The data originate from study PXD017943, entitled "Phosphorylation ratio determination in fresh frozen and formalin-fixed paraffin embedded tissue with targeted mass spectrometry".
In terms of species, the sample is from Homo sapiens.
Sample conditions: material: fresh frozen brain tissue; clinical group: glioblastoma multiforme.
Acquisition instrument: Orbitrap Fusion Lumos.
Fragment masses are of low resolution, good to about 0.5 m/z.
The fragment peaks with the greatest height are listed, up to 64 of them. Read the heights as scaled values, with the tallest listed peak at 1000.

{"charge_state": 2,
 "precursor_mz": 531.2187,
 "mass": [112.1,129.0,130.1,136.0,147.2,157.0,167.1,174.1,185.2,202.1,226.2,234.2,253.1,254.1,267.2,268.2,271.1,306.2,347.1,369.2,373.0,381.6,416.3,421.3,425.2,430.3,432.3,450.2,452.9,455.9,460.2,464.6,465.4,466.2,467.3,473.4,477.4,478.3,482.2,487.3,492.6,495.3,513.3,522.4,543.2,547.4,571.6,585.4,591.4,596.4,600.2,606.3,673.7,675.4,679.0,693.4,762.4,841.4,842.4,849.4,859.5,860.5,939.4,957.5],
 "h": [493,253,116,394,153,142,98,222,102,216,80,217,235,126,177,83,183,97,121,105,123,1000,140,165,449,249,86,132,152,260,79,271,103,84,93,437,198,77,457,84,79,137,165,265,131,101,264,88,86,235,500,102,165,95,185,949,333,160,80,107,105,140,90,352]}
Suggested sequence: NSS[+79.9663]PTNFSK
Reliability: firm
Other candidates: nothing close
Molecular formula: C41H65N12O19P | Theoretical neutral mass: 1060.4227 Da | Precursor error: +0.2 ppm | Explained intensity: 33% | Protein: Uncharacterized protein C7orf57 (C7orf57, Q8NEG2) | Taxon: Homo sapiens
Labelled peaks:
| m/z | ion |
|---|---|
| 693.4 | y6 |
| 482.2 | parent-H3PO4++ |
| 425.2 | y8-H3PO4++ |
| 762.4 | y7-H3PO4 |
| 522.4 | parent-H2O++ |
| 596.4 | y5 |
| 174.1 | a2 |
| 234.2 | y2 |
| 202.1 | b2 |
| 271.1 | b3-H3PO4 |
| 147.2 | y1 |
| 860.5 | y7 |
| 495.3 | y4 |
| 849.4 | y8-H3PO4 |
| 369.2 | b3 |
| 185.2 | b2-NH3 |
| 675.4 | y6-H2O |